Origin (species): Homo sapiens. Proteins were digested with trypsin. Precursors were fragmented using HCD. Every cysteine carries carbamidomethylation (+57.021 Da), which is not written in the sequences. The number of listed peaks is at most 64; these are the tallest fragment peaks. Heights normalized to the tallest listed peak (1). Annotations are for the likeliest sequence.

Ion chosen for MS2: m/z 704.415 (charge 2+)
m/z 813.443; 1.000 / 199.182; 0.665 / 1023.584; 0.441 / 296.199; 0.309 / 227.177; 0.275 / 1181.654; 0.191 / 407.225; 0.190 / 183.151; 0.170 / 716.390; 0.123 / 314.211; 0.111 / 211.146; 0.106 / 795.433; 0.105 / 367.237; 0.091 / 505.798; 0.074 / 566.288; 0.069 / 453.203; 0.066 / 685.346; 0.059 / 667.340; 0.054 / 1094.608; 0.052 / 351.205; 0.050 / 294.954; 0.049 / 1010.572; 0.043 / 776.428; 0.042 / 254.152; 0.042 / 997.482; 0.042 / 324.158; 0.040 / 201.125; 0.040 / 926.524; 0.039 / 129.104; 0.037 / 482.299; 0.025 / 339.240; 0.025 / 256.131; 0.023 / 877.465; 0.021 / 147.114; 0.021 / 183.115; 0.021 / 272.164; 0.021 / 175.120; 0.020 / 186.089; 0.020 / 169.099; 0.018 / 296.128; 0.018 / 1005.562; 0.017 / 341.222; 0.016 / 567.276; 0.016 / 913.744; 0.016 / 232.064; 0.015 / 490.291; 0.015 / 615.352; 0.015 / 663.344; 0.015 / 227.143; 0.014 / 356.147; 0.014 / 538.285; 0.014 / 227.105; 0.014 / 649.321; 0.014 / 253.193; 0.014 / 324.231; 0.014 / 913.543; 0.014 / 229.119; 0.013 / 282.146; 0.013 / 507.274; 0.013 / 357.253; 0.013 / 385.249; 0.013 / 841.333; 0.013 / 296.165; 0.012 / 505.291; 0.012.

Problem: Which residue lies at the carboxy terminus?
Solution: Lysine [K].

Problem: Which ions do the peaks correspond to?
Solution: 147.114 [y1]; 490.291 [y4]; 716.390 [y6]; 813.443 [y7]; 407.225 [y7++]; 926.524 [y8]; 1023.584 [y9]; 1181.654 [y11]; 227.177 [b2]; 314.211 [b3]; 385.249 [b4]; 482.299 [b5]; 129.104 [y1-H2O]; 795.433 [y7-H2O]; 296.199 [b3-H2O]; 367.237 [b4-H2O]; 199.182 [a2]; 357.253 [a4]; 169.099 [internal AP]; 183.115 [internal IS-H2O]; 183.151 [internal PL-CO]; 201.125 [internal IS]; 211.146 [internal PL]; 227.105 [internal PE]; 254.152 [internal ISA-H2O]; 256.131 [internal SAP]; 272.164 [internal ISA]; 324.158 [internal PPE]; 356.147 [internal PEE]; 453.203 [internal PPEE]; 566.288 [internal PPEEL]; 663.344 [internal PLPPEE]; 667.340 [internal PPEELT]

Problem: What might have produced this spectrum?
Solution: IISAPLPPEELTK
Confidence in the match: 99%

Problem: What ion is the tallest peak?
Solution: m/z 813.443 is labelled y7, which refers to the last 7 residues (PPEELTK), charge 1+.

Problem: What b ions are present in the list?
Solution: b2, b3, b4 and b5.

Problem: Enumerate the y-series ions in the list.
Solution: y1, y4, y6, y7, y8, y9 and y11.